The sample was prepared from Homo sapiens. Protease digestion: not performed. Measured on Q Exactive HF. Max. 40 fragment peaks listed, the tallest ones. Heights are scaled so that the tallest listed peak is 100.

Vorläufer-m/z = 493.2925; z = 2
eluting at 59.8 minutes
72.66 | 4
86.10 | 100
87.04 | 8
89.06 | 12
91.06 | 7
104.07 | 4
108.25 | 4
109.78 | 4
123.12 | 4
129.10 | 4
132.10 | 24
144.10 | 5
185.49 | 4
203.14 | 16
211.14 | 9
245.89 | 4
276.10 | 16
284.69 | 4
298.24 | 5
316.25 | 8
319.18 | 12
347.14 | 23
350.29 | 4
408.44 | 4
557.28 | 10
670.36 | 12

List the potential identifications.
M(+15.99)QAPLLIAL
P(correct): 98%

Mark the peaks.
86.10 imm(L/I)
132.10 y1
203.14 y2
211.14 internal-PL
276.10 b2
347.14 b3
557.28 b5
670.36 b6

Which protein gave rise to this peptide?
Ganglioside GM2 activator (GM2A, P17900), residues 5 to 13.

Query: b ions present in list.
b2, b3, b5 and b6.